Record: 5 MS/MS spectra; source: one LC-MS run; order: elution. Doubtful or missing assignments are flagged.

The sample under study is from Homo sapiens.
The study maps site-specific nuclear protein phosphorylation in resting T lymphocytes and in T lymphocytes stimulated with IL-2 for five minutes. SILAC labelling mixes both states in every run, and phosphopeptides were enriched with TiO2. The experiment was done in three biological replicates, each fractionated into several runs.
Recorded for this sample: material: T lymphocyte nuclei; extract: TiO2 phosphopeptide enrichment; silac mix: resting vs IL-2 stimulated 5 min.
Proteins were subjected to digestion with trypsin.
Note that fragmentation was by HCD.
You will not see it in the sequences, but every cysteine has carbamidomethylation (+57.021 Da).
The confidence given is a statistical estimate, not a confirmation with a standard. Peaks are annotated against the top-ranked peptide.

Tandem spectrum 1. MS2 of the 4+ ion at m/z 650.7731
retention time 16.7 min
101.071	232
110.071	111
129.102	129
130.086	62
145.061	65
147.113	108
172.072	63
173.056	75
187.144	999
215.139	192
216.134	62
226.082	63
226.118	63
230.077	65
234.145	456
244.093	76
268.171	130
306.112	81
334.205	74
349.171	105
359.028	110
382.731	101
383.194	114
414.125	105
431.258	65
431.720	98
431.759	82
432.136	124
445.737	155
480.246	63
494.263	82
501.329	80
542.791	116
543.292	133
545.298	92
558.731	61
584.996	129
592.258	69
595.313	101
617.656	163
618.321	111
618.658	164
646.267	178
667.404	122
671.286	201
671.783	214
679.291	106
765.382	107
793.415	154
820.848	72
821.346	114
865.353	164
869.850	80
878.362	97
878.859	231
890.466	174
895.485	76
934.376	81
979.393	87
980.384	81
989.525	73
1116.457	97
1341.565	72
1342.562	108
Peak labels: 147.113 [y1] | 234.145 [y2] | 349.171 [y3] | 592.258 [y5] | 679.291 [y6] | 865.353 [y8] | 979.393 [y9] | 1116.457 [y10] | 558.731 [y10++] | 1341.565 [y12] | 671.286 [y12++] | 820.848 [y15++] | 878.362 [y16++] | 215.139 [b2] | 646.267 [b7] | 129.102 [y1-H2O] | 130.086 [y1-NH3] | 216.134 [y2-H2O] | 869.850 [y16-NH3++] | 187.144 [a2] | 145.061 [internal GS] | 172.072 [internal GN] | 173.056 [internal N(deam)G] | 226.118 [internal QP] | 230.077 [internal N(deam)GG] | 244.093 [internal QD] | 101.071 [imm. Q] | 110.071 [imm. H] | 671.783 [y12++ 13C] | 821.346 [y15++ 13C] | 1342.562 [y12 13C]
Proposed sequence: TLN(deam)GGSDAQDGNQPQHNGESNEDSK 95%
Bonds covered: 13 of 24; Order not fixed by the main ion series: T1-L2, N3-D7, A8-Q9, G11-Q13, P14-Q15, G18-E19, N21-E22

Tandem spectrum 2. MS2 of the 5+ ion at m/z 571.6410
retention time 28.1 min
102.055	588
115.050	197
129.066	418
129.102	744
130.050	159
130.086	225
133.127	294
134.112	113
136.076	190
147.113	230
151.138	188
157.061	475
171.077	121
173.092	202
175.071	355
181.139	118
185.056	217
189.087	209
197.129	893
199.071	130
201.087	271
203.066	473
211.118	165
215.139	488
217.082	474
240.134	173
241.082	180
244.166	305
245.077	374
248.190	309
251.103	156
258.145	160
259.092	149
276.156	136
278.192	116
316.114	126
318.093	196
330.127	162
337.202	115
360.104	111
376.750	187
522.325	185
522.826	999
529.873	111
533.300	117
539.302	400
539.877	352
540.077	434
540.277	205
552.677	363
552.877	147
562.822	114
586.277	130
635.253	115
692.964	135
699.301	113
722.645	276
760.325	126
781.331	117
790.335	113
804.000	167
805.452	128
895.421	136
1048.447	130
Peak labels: 147.113 [y1] | 276.156 [y2] | 635.253 [y5] | 790.335 [y13++] | 722.645 [y18+++] | 804.000 [y20+++] | 129.102 [y1-H2O] | 130.086 [y1-NH3] | 258.145 [y2-H2O] | 781.331 [y13-H2O++] | 102.055 [a1] | 215.139 [a2]
Proposed sequence: EISDDEAEEEKGEKEEEDKDDEEK 85%
Bonds covered: 6 of 23; Order not fixed by the main ion series: E1-D4, D5-E6, A7-K11, G12-K19, D20-E22

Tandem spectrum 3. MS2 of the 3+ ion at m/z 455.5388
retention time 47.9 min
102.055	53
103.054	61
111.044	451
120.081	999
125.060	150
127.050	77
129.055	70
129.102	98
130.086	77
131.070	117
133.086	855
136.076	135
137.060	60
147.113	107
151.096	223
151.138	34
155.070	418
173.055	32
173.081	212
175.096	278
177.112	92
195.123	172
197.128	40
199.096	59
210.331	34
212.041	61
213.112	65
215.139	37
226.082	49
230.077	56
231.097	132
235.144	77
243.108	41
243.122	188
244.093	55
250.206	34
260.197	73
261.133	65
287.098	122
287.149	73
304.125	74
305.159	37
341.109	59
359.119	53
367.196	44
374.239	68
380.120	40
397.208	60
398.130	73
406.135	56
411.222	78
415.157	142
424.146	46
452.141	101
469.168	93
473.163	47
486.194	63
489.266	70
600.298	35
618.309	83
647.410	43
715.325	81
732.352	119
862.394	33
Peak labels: 147.113 [y1] | 260.197 [y2] | 374.239 [y3] | 489.266 [y4] | 618.309 [y5] | 732.352 [y6] | 173.055 [b2] | 287.098 [b3] | 415.157 [b4] | 486.194 [b5] | 129.102 [y1-H2O] | 130.086 [y1-NH3] | 600.298 [y5-H2O] | 715.325 [y6-NH3] | 862.394 [y7-NH3] | 398.130 [b4-NH3] | 469.168 [b5-NH3] | 341.109 [internal NED-H2O] | 359.119 [internal NED] | 473.163 [internal NEDN] | 102.055 [imm. E] | 120.081 [imm. F]
Proposed sequence: N(deam)GNQAFNEDNLK 95%
Bonds covered: 10 of 11; Order not fixed by the main ion series: N1-G2

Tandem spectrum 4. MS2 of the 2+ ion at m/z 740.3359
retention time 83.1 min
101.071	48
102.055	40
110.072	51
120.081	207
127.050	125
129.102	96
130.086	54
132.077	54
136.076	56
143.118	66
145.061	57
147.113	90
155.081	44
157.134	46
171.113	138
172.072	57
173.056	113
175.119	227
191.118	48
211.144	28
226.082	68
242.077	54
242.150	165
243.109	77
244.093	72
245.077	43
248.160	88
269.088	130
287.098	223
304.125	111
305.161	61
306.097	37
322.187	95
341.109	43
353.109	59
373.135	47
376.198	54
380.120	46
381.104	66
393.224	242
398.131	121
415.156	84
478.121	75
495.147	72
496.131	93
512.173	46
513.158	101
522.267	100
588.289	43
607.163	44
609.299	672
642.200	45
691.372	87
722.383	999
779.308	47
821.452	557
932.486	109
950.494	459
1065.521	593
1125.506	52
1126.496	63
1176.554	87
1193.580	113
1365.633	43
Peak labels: 175.119 [y1] | 322.187 [y2] | 393.224 [y3] | 522.267 [y4] | 609.299 [y5] | 722.383 [y6] | 821.452 [y7] | 950.494 [y8] | 1065.521 [y9] | 1193.580 [y10] | 173.056 [b2] | 287.098 [b3] | 415.156 [b4] | 305.161 [y2-NH3] | 376.198 [y3-NH3] | 932.486 [y8-H2O] | 1176.554 [y10-NH3] | 588.289 [y10-H2O++] | 269.088 [b3-H2O] | 398.131 [b4-NH3] | 512.173 [b5-H2O] | 513.158 [b5-NH3] | 642.200 [b6-NH3] | 145.061 [a2] | 172.072 [internal GN] | 243.109 [internal NQ] | 244.093 [internal QD] | 245.077 [internal DE] | 373.135 [internal QDE] | 101.071 [imm. Q] | 102.055 [imm. E] | 120.081 [imm. F]
Proposed sequence: N(deam)GNQDEVLSEAFR 70%; else NGN(deam)QDEVLSEAFR 25%
Positional isomers that this scan does not fully resolve.

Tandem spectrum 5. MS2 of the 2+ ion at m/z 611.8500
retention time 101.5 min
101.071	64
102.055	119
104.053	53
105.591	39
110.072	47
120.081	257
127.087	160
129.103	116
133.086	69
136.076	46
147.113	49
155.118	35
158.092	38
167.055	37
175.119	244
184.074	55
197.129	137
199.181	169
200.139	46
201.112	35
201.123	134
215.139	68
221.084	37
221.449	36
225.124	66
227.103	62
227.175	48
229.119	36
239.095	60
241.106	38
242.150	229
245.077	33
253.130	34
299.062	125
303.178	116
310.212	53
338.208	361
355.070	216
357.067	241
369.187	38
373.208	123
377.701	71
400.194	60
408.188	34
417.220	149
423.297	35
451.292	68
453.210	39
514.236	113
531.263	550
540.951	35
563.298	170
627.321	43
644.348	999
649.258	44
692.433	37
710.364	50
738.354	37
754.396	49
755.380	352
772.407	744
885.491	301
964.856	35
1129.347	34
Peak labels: 175.119 [y1] | 303.178 [y2] | 417.220 [y3] | 531.263 [y4] | 644.348 [y5] | 772.407 [y6] | 885.491 [y7] | 225.124 [b2] | 338.208 [b3] | 451.292 [b4] | 692.433 [b6] | 158.092 [y1-NH3] | 400.194 [y3-NH3] | 514.236 [y4-NH3] | 627.321 [y5-NH3] | 755.380 [y6-NH3] | 197.129 [a2] | 310.212 [a3] | 423.297 [a4] | 199.181 [internal LL-CO] | 227.175 [internal LL] | 242.150 [internal LQ] | 101.071 [imm. Q]
Proposed sequence: (pyro)-QLLLQLNNQR 99%
Bonds covered: 8 of 9; Order not fixed by the main ion series: Q1-L2